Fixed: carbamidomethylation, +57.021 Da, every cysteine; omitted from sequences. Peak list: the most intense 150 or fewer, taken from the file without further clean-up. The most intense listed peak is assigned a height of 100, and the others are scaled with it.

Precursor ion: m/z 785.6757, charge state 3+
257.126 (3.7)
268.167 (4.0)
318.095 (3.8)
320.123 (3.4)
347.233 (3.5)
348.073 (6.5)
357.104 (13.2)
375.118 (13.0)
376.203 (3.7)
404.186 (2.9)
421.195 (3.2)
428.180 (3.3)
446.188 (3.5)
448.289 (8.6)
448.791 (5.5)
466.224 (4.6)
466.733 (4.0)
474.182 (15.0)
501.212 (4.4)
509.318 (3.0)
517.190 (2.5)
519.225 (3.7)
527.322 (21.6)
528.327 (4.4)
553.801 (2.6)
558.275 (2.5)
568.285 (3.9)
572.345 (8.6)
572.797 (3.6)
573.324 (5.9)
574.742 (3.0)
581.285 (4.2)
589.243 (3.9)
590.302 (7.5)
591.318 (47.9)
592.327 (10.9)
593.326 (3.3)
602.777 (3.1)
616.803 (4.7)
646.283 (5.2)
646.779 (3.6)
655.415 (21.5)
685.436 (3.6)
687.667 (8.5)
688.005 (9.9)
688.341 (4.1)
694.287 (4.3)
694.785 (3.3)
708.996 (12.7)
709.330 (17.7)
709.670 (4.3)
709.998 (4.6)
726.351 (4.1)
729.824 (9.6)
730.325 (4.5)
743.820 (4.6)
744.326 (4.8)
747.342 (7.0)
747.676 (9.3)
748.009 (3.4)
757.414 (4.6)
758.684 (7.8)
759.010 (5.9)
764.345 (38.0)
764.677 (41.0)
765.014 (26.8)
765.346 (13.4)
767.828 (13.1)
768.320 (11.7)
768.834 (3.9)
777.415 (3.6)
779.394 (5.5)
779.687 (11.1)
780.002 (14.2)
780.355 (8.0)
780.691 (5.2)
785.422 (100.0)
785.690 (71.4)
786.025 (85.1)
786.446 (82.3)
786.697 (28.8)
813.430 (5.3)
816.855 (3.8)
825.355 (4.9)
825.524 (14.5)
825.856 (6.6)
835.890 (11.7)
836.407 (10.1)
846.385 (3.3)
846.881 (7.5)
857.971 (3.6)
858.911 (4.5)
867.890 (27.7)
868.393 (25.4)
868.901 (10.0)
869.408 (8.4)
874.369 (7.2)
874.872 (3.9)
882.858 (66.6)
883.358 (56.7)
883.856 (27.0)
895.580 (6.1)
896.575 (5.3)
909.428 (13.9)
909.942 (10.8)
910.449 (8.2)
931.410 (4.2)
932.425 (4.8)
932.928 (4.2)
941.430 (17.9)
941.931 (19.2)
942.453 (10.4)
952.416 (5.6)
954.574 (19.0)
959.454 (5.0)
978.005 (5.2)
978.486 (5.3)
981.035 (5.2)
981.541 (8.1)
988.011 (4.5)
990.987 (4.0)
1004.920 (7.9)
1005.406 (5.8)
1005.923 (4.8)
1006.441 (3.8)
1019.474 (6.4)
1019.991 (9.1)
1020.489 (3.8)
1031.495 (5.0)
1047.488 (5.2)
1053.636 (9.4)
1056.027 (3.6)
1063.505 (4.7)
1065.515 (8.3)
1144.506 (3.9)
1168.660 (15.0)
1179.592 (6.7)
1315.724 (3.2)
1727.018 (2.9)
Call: DDSGVFPGYTVPNVYDPM[+15.9949]ISK with a calcium ion in place of two protons (+37.947 Da); the site is not settled
Reliability: tentative, 40%
Ions assigned: {"347.233": "y3", "591.318": "y5", "1006.441": "y8", "867.890": "y15++", "941.430": "y16++", "1019.474": "y18++", "708.996": "y19+++", "747.342": "y20+++", "318.095": "b3", "375.118": "b4", "474.182": "b5", "527.322": "y5-CH4SO", "835.890": "y15-CH4SO++", "909.428": "y16-CH4SO++", "932.425": "y16-H2O++", "357.104": "b4-H2O", "446.188": "a5", "764.345": "p-CH4SO+++", "779.687": "p-H2O+++", "780.002": "p-NH3+++", "528.327": "y5-CH4SO isotope", "592.327": "y5 isotope", "593.326": "y5 2nd isotope", "709.330": "y19+++ isotope", "709.670": "y19+++ 2nd isotope", "709.998": "y19+++ 3rd isotope", "747.676": "y20+++ isotope", "748.009": "y20+++ 2nd isotope", "764.677": "p-CH4SO+++ isotope", "765.014": "p-CH4SO+++ 2nd isotope", "765.346": "p-CH4SO+++ 3rd isotope", "868.393": "y15++ isotope", "868.901": "y15++ 2nd isotope", "869.408": "y15++ 3rd isotope", "932.928": "y16-H2O++ isotope", "941.931": "y16++ isotope"}

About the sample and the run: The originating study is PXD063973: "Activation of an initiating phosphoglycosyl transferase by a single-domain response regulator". Species: Myxococcus xanthus DK 1622. Sample details: strain: DK1622 background; material: cells. The enzyme used for digestion was trypsin. MS instrument: Orbitrap Exploris 480 | fragmentation: HCD.